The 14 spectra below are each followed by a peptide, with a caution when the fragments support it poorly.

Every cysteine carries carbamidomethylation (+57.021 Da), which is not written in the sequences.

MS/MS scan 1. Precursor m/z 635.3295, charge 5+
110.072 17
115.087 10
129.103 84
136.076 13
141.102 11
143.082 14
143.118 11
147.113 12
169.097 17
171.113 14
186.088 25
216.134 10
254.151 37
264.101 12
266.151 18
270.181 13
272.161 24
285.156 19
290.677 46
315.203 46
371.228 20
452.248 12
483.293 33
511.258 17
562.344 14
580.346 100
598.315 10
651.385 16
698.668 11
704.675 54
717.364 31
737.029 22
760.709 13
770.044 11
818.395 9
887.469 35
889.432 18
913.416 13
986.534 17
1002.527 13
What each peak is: {"110.072": "imm H", "115.087": "AA-CO internal", "129.103": "y1-H2O", "141.102": "AP-CO internal", "143.082": "AA internal", "143.118": "VA-CO internal", "147.113": "y1", "169.097": "AP internal", "171.113": "VA internal", "216.134": "SK internal", "266.151": "APP internal", "285.156": "AAAA internal", "290.677": "y6(2+)", "315.203": "y3", "483.293": "b5", "580.346": "y6", "598.315": "b6", "651.385": "y7", "704.675": "b21(3+)", "717.364": "b7-H2O", "737.029": "b22(3+)", "770.044": "b23(3+)"}
Sequences that fit:
1. ASKPVDHAKPTEAAADAAQHDPVAAAAPPAPAK picked at isotope +1, good

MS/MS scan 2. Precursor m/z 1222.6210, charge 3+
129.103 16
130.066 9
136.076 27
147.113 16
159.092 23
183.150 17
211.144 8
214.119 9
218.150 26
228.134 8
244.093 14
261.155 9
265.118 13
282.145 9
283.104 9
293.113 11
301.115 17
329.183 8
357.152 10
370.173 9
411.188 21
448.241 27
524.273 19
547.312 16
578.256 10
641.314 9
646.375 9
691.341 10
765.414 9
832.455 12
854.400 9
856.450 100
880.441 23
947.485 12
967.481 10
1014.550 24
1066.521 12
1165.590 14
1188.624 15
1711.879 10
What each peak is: {"129.103": "y1-H2O", "136.076": "imm Y", "147.113": "y1", "159.092": "imm W", "183.150": "PI-CO internal", "211.144": "PI internal", "218.150": "y2", "228.134": "LN internal", "244.093": "NE internal", "265.118": "a2", "282.145": "PPS internal", "283.104": "NEG-H2O internal", "293.113": "b2", "301.115": "NEG internal", "329.183": "y3-H2O", "411.188": "PPSE internal", "448.241": "y4", "524.273": "PPSEL internal", "547.312": "y5", "578.256": "PEHVD internal", "646.375": "y6", "691.341": "PEHVDI internal", "832.455": "y7", "856.450": "y16(2+)", "947.485": "y8", "1188.624": "y11", "1711.879": "y16"}
Sequences that fit:
1. EYPIPEHVDIYLLNEGAPPSELGALDWVVTEAK picked at isotope +1, fair
2. EYPIPEHVDIYLLN(deam)EGAPPSELGALDWVVTEAK, speculative

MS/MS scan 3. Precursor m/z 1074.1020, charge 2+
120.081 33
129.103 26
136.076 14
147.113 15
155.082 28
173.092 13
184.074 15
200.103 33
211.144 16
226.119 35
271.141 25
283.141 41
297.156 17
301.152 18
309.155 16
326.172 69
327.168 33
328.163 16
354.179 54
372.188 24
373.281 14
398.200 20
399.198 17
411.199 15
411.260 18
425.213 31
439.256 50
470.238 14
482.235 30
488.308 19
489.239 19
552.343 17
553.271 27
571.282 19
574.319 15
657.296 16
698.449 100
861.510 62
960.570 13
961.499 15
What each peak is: {"120.081": "imm F", "129.103": "y1-H2O", "136.076": "imm Y", "147.113": "y1", "155.082": "b2-H2O", "173.092": "b2", "200.103": "AGA internal", "211.144": "PL internal", "226.119": "b3-H2O", "271.141": "AGAA internal", "283.141": "b4-H2O", "301.152": "b4", "326.172": "PLD internal", "354.179": "b5-H2O", "372.188": "b5", "373.281": "y3", "425.213": "b6-H2O", "439.256": "PLDL internal", "482.235": "b7-H2O", "488.308": "y4", "552.343": "PLDLI internal", "553.271": "b8-H2O", "571.282": "b8", "698.449": "y6", "861.510": "y7", "960.570": "y8"}
Sequences that fit:
1. ATAGAAGAAFANVLVYPLDLIK picked at isotope +1, good

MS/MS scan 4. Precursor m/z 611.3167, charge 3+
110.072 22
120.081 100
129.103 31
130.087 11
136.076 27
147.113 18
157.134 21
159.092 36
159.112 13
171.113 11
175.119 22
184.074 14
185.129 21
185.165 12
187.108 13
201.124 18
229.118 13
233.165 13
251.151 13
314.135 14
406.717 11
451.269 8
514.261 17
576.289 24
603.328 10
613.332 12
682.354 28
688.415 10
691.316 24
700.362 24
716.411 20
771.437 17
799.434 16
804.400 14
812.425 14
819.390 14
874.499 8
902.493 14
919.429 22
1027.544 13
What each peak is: {"159.092": "imm W", "175.119": "y1", "514.261": "b4", "576.289": "y4", "613.332": "b5", "682.354": "b6-H2O", "691.316": "y5", "700.362": "b6", "771.437": "a7", "799.434": "b7", "804.400": "y6", "919.429": "y7", "1027.544": "b9"}
Sequences that fit:
1. RDELVSVLDIDTNWR picked at isotope +1, firm

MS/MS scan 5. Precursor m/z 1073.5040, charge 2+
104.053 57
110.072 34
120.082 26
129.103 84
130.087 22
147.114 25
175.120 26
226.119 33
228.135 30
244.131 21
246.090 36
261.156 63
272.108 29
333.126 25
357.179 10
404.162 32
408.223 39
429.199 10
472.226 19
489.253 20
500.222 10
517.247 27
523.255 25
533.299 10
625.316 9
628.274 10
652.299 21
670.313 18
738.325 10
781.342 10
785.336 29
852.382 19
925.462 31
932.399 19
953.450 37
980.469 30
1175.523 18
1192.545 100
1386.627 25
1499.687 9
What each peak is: {"104.053": "imm M", "110.072": "imm H", "120.082": "imm F", "129.103": "y1-H2O", "130.087": "y1-NH3", "147.114": "y1", "228.135": "NL internal", "244.131": "y2-NH3", "246.090": "MN internal", "261.156": "y2", "272.108": "b3-H2O", "333.126": "SMN internal", "357.179": "NLE internal", "404.162": "b4", "408.223": "y3", "489.253": "a5", "500.222": "b5-NH3", "517.247": "b5", "523.255": "y4", "628.274": "b6-H2O", "652.299": "y5", "781.342": "y6", "852.382": "y7", "925.462": "a9", "953.450": "b9", "980.469": "y8", "1175.523": "y10-NH3", "1192.545": "y10", "1386.627": "y12", "1499.687": "y13"}
Sequences that fit:
1. ASMNLELGHPDKAEEDFNK picked at isotope +1, firm

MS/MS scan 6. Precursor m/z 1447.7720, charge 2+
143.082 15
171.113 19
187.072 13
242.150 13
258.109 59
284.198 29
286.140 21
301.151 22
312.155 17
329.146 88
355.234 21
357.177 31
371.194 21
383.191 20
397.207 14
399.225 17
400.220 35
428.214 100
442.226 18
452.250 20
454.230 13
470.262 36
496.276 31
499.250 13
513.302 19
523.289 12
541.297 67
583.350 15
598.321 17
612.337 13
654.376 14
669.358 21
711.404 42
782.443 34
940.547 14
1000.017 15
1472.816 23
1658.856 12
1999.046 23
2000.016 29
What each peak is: {"143.082": "b2", "171.113": "AV internal", "187.072": "AD internal", "242.150": "LGA internal", "258.109": "b3", "284.198": "AVL internal", "286.140": "DAV internal", "301.151": "a4", "329.146": "b4", "355.234": "LLGA internal", "357.177": "ADAV internal", "399.225": "DAVL internal", "400.220": "a5", "428.214": "b5", "513.302": "a6", "523.289": "b6-H2O", "541.297": "b6", "654.376": "b7", "711.404": "b8", "782.443": "b9", "940.547": "y8", "1000.017": "y19(2+)", "1472.816": "y14", "1999.046": "y19"}
Sequences that fit:
1. AADAVLLGAIGGPEWGTSSTVRPEQGLLK picked at isotope +1, good

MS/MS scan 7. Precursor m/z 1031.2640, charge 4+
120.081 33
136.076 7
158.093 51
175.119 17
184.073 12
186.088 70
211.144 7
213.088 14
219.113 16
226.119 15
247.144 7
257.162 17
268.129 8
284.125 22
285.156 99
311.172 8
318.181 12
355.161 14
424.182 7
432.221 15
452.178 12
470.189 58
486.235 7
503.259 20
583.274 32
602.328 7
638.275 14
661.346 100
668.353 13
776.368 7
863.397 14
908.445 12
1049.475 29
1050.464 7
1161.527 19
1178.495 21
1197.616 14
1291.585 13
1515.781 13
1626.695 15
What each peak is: {"120.081": "imm F", "136.076": "imm Y", "158.093": "a2", "175.119": "y1", "186.088": "b2", "211.144": "IP internal", "213.088": "PD internal", "219.113": "FA internal", "247.144": "VF internal", "257.162": "a3", "268.129": "b3-NH3", "284.125": "PDA internal", "285.156": "b3", "318.181": "AVF internal", "355.161": "PDAA internal", "432.221": "b4", "470.189": "PDAAD internal", "486.235": "b5-NH3", "503.259": "b5", "583.274": "PDAADL internal", "602.328": "b6", "661.346": "y5", "776.368": "y6", "863.397": "y7", "1049.475": "y9", "1161.527": "y21(2+)", "1178.495": "y10", "1291.585": "y11"}
Sequences that fit:
1. NAVFAVASIYQHSPSLIPDAADLISTFLEGESDPTCKR picked at isotope +2, good

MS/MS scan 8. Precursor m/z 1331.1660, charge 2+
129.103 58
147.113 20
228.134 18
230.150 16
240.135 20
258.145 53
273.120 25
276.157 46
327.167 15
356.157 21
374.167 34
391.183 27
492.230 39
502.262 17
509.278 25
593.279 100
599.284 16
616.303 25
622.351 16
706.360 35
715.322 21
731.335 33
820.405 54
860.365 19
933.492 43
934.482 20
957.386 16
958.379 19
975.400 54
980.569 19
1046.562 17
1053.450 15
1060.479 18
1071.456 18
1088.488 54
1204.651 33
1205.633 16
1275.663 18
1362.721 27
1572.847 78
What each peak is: {"129.103": "y1-H2O", "147.113": "y1", "228.134": "LN internal", "230.150": "TK internal", "258.145": "y2-H2O", "273.120": "b3", "276.157": "y2", "356.157": "b4-H2O", "374.167": "b4", "391.183": "y3", "492.230": "y4", "502.262": "b5", "593.279": "y5", "599.284": "b6-NH3", "616.303": "b6", "706.360": "y6", "731.335": "b7", "820.405": "y7", "860.365": "b8", "933.492": "y8", "957.386": "b9-H2O", "958.379": "b9-NH3", "975.400": "b9", "1046.562": "y9", "1071.456": "b10-NH3", "1088.488": "b10", "1204.651": "y11", "1362.721": "y13", "1572.847": "y15"}
Sequences that fit:
1. TGNTKNDEDIPISAGTILNITTDEK picked at isotope +1, firm

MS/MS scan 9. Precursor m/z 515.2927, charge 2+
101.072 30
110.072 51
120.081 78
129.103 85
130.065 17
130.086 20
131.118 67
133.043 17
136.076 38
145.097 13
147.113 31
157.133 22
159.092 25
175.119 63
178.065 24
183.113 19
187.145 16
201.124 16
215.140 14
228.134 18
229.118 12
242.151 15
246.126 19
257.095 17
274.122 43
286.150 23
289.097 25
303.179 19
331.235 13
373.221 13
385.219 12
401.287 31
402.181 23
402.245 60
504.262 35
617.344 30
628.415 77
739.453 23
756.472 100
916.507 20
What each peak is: {"101.072": "imm Q", "133.043": "imm C(cam)", "246.126": "a2", "274.122": "b2", "286.150": "y2-NH3", "303.179": "y2", "385.219": "y3-NH3", "402.181": "b3", "402.245": "y3", "628.415": "y5", "739.453": "y6-NH3", "756.472": "y6", "916.507": "y7"}
Sequences that fit:
1. LCQLIVNR(me), tentative

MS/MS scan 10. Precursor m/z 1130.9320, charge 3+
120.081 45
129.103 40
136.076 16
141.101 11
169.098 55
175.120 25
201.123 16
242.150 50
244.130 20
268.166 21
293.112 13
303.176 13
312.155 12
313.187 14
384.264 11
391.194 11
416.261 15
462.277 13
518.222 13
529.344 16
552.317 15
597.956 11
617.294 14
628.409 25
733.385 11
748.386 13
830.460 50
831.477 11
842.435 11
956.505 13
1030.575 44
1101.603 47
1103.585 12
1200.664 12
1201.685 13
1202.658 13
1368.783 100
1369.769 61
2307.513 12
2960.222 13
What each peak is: {"120.081": "imm F", "136.076": "imm Y", "141.101": "PA-CO internal", "169.098": "PA internal", "175.120": "y1", "201.123": "SL internal", "242.150": "LQ internal", "244.130": "b3", "268.166": "PAV internal", "293.112": "YE internal", "303.176": "y2", "416.261": "y3", "518.222": "b5-H2O", "529.344": "y4", "617.294": "b6-H2O", "628.409": "y5", "748.386": "b7", "830.460": "y7", "1030.575": "y9", "1368.783": "y13"}
Sequences that fit:
1. TAAYEVLNVFVQNAANDSLPAVASLSDVILQR picked at isotope +2, fair
2. TAAYEVLNVFVQN(deam)AANDSLPAVASLSDVILQR picked at isotope +1, speculative
3. TAAYEVLNVFVQNAAN(deam)DSLPAVASLSDVILQR picked at isotope +1, speculative

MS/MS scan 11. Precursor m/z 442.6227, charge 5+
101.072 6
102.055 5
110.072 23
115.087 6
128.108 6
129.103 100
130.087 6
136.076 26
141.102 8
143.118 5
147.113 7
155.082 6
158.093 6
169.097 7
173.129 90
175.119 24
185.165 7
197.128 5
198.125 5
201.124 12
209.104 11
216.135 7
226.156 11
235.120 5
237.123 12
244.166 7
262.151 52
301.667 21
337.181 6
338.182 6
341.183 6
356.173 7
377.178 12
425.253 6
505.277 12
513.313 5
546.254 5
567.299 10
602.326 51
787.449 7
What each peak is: {"102.055": "imm E", "136.076": "imm Y", "158.093": "y1-NH3", "169.097": "y4(3+)", "173.129": "a2", "175.119": "y1", "197.128": "VP internal", "198.125": "SK-H2O internal", "201.124": "b2", "216.135": "SK internal", "226.156": "KP internal", "262.151": "y2", "301.667": "y5(2+)", "341.183": "PKD internal", "377.178": "y3", "505.277": "y4", "602.326": "y5"}
Sequences that fit:
1. SLDGSKPAYKEDDTVPKDSR picked at isotope +1, good

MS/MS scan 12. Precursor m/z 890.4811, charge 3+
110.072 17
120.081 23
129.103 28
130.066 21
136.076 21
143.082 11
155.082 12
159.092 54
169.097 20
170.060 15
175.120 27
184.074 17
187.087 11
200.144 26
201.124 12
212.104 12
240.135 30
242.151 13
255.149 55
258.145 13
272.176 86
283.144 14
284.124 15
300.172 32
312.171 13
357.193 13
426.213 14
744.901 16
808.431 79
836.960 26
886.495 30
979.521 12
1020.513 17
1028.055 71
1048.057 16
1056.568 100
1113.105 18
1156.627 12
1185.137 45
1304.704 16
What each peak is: {"136.076": "imm Y", "155.082": "GP internal", "159.092": "imm W", "175.120": "y1", "201.124": "SL internal", "212.104": "GPG internal", "240.135": "LGS-H2O internal", "258.145": "LGS internal", "272.176": "a2", "284.124": "PGE internal", "300.172": "b2", "357.193": "b3", "426.213": "b4-H2O", "744.901": "y14(2+)", "808.431": "y8", "836.960": "y16(2+)", "886.495": "y17(2+)", "979.521": "y19(2+)", "1020.513": "y10", "1028.055": "y20(2+)", "1048.057": "y21-NH3(2+)", "1056.568": "y21(2+)", "1113.105": "y22(2+)", "1156.627": "y23(2+)", "1185.137": "y24(2+)"}
Sequences that fit:
1. WLGSLGPGEVAIVNVRPDGYVGSIGR picked at isotope +1, good

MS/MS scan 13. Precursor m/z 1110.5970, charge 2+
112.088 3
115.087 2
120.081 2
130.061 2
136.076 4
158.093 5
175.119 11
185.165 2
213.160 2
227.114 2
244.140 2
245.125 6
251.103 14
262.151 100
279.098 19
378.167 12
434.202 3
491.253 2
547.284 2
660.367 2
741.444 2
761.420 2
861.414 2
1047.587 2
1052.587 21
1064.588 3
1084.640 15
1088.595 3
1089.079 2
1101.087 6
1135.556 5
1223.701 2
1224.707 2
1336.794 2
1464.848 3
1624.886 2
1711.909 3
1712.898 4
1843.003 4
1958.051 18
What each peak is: {"112.088": "imm R-NH3", "136.076": "imm Y", "158.093": "y1-NH3", "175.119": "y1", "185.165": "VL-CO internal", "213.160": "VL internal", "244.140": "y2-H2O", "245.125": "y2-NH3", "251.103": "a2", "262.151": "y2", "279.098": "b2", "378.167": "b3", "434.202": "y4", "491.253": "b4", "547.284": "y5", "660.367": "y6", "741.444": "y14(2+)", "761.420": "y7", "1052.587": "y19(2+)", "1084.640": "y10", "1101.087": "prec-H2O(2+)", "1135.556": "b10", "1223.701": "y11-NH3", "1224.707": "y11-NH3 M+1", "1336.794": "y12-NH3", "1464.848": "y14-NH3", "1624.886": "y15-NH3", "1711.909": "y16-NH3", "1712.898": "y16-NH3 M+1", "1843.003": "b17", "1958.051": "b18"}
Sequences that fit:
1. DYVLSCGALRPLLTLLGDSR picked at isotope +1, firm

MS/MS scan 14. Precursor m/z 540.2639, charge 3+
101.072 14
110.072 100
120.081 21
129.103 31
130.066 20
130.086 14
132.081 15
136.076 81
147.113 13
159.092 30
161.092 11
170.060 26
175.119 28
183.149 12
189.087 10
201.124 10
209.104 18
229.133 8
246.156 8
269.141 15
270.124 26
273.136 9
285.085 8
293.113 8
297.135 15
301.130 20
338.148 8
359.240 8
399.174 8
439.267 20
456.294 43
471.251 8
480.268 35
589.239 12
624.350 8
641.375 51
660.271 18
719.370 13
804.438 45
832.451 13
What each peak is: {"101.072": "a1", "110.072": "imm H", "136.076": "imm Y", "159.092": "imm W", "209.104": "AH internal", "229.133": "y2-NH3", "246.156": "y2", "273.136": "HY-CO internal", "293.113": "YE internal", "297.135": "b2-H2O", "301.130": "HY internal", "338.148": "EAH internal", "359.240": "y3", "399.174": "b6-H2O(2+)", "439.267": "y4-NH3", "456.294": "y4", "471.251": "y8(2+)", "589.239": "b4-H2O", "624.350": "y6-NH3", "641.375": "y6", "804.438": "y7"}
Sequences that fit:
1. QWYEAHYGQPLGR(me), tentative

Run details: The sample under study is from Neurospora crassa. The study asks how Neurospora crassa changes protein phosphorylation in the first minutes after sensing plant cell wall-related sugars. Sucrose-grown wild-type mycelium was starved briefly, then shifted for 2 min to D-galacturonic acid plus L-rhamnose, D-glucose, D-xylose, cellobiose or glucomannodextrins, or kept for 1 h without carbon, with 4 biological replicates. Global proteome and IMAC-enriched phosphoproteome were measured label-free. Sample conditions: strain: FGSC 2489; genotype: wild type; medium: Vogel's salts, pre-grown on 2% sucrose; treatment: D-galacturonic acid + L-rhamnose; dose: 1 mM each; time: 2 minute. Cleavage enzyme: trypsin. The measurements were made on Q Exactive.